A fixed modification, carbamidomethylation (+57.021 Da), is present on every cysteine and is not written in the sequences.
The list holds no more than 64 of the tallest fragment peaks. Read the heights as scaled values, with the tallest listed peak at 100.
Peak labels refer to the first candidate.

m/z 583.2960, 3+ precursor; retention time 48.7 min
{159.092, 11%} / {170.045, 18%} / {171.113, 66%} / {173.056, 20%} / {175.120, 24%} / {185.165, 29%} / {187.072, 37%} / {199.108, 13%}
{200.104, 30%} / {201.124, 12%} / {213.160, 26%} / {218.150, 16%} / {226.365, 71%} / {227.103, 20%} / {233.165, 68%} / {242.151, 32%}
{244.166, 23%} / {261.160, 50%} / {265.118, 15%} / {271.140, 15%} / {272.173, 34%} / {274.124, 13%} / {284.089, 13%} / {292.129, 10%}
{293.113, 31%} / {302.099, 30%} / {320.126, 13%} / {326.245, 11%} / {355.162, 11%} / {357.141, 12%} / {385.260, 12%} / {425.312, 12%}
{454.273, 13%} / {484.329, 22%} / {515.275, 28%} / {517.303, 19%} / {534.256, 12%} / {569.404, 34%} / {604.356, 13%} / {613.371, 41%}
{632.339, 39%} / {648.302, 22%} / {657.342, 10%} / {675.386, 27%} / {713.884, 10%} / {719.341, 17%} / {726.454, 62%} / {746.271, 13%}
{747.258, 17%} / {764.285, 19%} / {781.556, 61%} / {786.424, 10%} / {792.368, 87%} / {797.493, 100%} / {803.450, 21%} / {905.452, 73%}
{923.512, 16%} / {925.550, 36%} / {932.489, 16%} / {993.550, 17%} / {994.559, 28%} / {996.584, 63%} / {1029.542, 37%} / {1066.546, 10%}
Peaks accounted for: y2 218.15, y5 604.36, y6 675.39, y7 803.45, y8 932.49, y9 1029.54, y9 2+ 515.28, b2 293.11, b4 534.26, b5 648.30, b6 719.34, y2-NH3 201.12, y7-NH3 786.42, a2 265.12
Assignment: YEIQNAPEQACLLAK (confidence 99%)
Mods: only the fixed ones | Explained intensity: 15% | Cleavages seen: 9 of 14 | Protein's organism: Homo sapiens | Specificity: one end was not made by the enzyme

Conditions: Sample organism: Homo sapiens. The study tests whether a molecular glue-based PROTAC (CV2a), linking a 14-3-3/ERα stabilizer to a VHL ligand, stabilizes the 14-3-3/ERα complex in cells. MCF7 cells were treated with vehicle (DMSO) or 10 µM CV2a for 6 or 24 h, and endogenous 14-3-3 was immunoprecipitated and its interactors were profiled by label-free LC-MS/MS. Recorded for this sample: strain: MCF7; material: cells; extract: pan-14-3-3 immunoprecipitation. Peptides were generated by digestion with trypsin. Recorded with HCD fragmentation (instrument: Orbitrap Exploris 480).